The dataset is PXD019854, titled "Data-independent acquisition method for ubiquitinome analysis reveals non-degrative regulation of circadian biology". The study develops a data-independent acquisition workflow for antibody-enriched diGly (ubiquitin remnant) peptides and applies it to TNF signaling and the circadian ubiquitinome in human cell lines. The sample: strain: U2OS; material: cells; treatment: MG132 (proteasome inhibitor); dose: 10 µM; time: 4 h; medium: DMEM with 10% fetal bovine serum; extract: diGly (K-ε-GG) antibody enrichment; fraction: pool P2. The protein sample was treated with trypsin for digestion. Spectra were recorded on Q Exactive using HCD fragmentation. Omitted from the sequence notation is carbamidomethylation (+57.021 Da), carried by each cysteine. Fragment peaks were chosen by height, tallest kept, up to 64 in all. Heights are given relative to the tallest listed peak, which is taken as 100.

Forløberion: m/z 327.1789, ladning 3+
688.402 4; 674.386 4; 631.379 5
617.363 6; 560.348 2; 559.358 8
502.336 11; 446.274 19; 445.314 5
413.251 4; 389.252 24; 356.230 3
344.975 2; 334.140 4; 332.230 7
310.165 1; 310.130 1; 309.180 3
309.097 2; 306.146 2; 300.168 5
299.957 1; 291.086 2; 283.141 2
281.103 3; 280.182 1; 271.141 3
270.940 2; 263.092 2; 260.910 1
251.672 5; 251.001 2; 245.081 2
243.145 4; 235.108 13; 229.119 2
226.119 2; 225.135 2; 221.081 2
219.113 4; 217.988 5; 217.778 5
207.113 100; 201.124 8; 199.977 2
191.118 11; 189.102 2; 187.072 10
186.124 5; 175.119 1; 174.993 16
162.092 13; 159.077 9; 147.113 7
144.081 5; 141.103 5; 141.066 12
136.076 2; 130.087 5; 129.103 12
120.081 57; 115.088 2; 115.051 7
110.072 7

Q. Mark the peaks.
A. imm. F at 120.081, y1-H2O+ at 129.103, y1-NH3+ at 130.087, y1+ at 147.113, int AD-CO at 159.077, int AD at 187.072, int FA-CO at 191.118, int DI-CO at 201.124, a2+ at 207.113, int FA at 219.113, int DI at 229.119, b2+ at 235.108, y4++ at 280.182, int GK(gg) at 300.168, b3+ at 306.146, int FAD at 334.140, y2+ at 389.252, int IGK(gg) at 413.251, y3+ at 446.274, y4+ at 559.358, y5+ at 674.386

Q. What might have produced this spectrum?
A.
1. SFADIGK(gg)K, probability 99%

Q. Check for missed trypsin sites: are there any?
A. No site was missed.

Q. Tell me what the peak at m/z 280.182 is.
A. That's y4++ at m/z 280.182, in other words the last 4 residues (IGKK), charge 2+.